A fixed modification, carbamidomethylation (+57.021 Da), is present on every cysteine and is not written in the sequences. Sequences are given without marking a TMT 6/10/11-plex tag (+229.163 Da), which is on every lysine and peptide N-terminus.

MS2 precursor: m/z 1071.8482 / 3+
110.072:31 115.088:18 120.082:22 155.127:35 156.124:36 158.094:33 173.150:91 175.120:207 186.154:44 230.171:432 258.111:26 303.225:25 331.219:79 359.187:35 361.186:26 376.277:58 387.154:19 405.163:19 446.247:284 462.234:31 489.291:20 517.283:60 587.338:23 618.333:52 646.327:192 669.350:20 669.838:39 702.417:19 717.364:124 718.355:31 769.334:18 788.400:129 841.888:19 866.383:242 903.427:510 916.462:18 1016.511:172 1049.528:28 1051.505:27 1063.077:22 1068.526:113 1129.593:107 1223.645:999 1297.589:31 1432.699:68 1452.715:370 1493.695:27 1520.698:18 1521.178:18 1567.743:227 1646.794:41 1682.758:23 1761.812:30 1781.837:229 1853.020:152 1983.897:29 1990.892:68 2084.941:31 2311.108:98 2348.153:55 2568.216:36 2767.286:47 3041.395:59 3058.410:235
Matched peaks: 175.120 [y1]; 361.186 [y3]; 462.234 [y4]; 769.334 [y6]; 866.383 [y7]; 1223.645 [y8]; 669.838 [y9^2+]; 1452.715 [y10]; 1567.743 [y11]; 1682.758 [y12]; 841.888 [y12^2+]; 1781.837 [y13]; 1983.897 [y15]; 2084.941 [y16]; 2311.108 [y18]; 2568.216 [y21]; 331.219 [b1]; 446.247 [b2]; 517.283 [b3]; 646.327 [b4]; 717.364 [b5]; 788.400 [b6]; 903.427 [b7]; 1016.511 [b8]; 1129.593 [b9]; 1432.699 [b12]; 1646.794 [b14]; 1761.812 [b15]; 1990.892 [b17]; 2348.153 [b18]; 158.094 [y1-NH3]; 303.225 [a1]; 489.291 [a3]; 618.333 [a4]; 258.111 [int AAD]; 387.154 [int DAEA]; 405.163 [int PFC]; 587.338 [int NDK]; 120.082 [F immonium]; 230.171 [cleaved tag]
ID: TDAEAADLLTSDVDDNDKPFCTGER, 0.99
Modified residues: only the fixed ones | Calculated mass: 3212.5185 Da | Share of listed intensity explained: 81% | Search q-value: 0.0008 | Source protein: Isocitrate lyase (iclB, Q0K9J7) | Protein positions: 225-249 | Measured neutral mass: 3212.523 Da

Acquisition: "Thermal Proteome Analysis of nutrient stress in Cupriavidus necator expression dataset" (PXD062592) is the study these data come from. organism=Cupriavidus necator H16. Experimental condition: strain: H16; material: cells. Peptides were generated by digestion with trypsin. Acquired on Q Exactive. Note that fragments of known charge are reported as if singly charged.